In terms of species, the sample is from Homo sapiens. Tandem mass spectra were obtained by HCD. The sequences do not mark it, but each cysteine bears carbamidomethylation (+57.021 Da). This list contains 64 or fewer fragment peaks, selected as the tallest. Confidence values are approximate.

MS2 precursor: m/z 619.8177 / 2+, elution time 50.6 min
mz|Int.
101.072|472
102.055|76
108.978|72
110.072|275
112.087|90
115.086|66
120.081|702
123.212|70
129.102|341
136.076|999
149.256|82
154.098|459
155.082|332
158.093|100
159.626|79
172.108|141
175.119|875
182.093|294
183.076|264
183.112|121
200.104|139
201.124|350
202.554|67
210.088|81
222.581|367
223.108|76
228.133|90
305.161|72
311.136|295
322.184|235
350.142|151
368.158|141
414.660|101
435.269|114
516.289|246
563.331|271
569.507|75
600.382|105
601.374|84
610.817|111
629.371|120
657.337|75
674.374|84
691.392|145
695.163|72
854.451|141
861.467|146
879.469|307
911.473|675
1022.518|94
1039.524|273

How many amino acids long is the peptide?
The peptide is 10 residues long.

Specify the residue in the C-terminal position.
That is arginine (R).

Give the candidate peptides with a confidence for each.
QAQGYQQLFR
Confidence in the match: 99%

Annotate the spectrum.
imm. Y (136.076) | y1 (175.119) | imm. F (120.081) | y7 (911.473) | a1 (101.072) | b3-17 (311.136) | b2-18 (182.093) | y8 (1039.524) | y4 (563.331) | b2-17 (183.076) | y2 (322.184) | y5 (691.392) | b4-17 (368.158) | a2 (172.108) | y6 (854.451) | b2 (200.104) | y3 (435.269) | precursor-18^2 (610.817) | y1-17 (158.093) | y8-17 (1022.518) | imm. R-17 (112.087) | y5-17 (674.374) | y2-17 (305.161)

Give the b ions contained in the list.
b2.

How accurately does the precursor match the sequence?
Computed m/z 619.8175, giving +0.4 ppm error.

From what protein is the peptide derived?
Glycine dehydrogenase (decarboxylating), mitochondrial (GLDC, P23378), residues 587 to 596.

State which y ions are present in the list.
y1, y2, y3, y4, y5, y6, y7 and y8.